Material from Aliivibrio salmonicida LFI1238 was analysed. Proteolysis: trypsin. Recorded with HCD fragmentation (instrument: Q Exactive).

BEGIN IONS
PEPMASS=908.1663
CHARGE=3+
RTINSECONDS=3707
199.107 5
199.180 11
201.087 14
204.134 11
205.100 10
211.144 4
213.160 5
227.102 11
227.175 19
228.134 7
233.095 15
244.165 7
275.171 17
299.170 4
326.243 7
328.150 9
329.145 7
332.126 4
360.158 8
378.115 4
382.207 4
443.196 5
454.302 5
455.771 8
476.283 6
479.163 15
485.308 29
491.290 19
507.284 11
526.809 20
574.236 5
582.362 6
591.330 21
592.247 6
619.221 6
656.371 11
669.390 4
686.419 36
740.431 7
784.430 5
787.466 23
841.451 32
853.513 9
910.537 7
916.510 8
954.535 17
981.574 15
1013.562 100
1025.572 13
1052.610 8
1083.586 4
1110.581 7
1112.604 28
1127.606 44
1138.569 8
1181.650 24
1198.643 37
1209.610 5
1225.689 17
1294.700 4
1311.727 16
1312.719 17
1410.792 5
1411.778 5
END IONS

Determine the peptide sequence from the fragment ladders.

Charge 3+ and m/z 908.1663 put the neutral mass of the precursor at 2721.477 Da.

y fragments, read from the C-terminus, starting with one water and one proton (19.018):
y ion 476.283: +457.265 = a gap of unknown composition
y ion 686.419: +210.136 = a gap (could be L/I + P, in either order)
y ion 787.466: +101.047 = T
y ion 916.510: +129.044 = E
y ion 1013.562: +97.052 = P
y ion 1127.606: +114.044 = N
y ion 1198.643: +71.037 = A
y ion 1311.727: +113.084 = L/I
y ion 1410.792: +99.065 = V
MH+ minus the last y ion: 1311.69 = a gap of unknown composition

b series, read from the N-terminus, beginning at a proton (1.007):
b2 227.175: +226.168 = maybe L/I + L/I
b3 326.243: +99.068 = V
b4 454.302: +128.059 = Q
b5 582.362: +128.060 = Q
b6 669.390: +87.028 = S
b7 740.431: +71.041 = A
b8 853.513: +113.082 = L/I
b9 910.537: +57.024 = G
b10 981.574: +71.037 = A
b11 1052.610: +71.036 = A
b12 1181.650: +129.040 = E

Between the cleavages of b 1181.650 and y 1410.792, by the precursor mass: 131.05 = M

That gives [226.168 Da]VQQSALGAAEMVLANPET[210.136 Da][457.265 Da]; these steps do not settle the rest. L = Leu or Ile.

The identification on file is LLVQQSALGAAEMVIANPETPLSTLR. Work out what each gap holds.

Gap 226.168 -> LL (226.168)
Gap 210.136 -> PL (210.137)
Gap 457.265 -> STLR (457.265)
Its calculated mass is 2721.474 Da, and the precursor gives 2721.477.

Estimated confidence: 99%
Annotation: y9 1013.562, y10 1127.606, y11 1198.643, y6 686.419, b12 1181.650, y7 787.466, b2 227.175, y12 iso1 1312.719, y12 1311.727, b10 981.574, internal-AE 201.087, y9^2+ 507.284, a2 199.180, y12^2+ 656.371, internal-PE 227.102, internal-PET 328.150, b8 853.513, y8 916.510, b11 1052.610, internal-EMV 360.158, b7 740.431, b3 326.243, b9 910.537, internal-VQ 228.134, internal-GAAE 329.145, y10-NH3 1110.581, y4 476.283, b5 582.362, internal-LV 213.160, b4 454.302, internal-TP 199.107, y13 1410.792, b6 669.390, internal-AEM 332.126, internal-PL 211.144, internal-IAN 299.170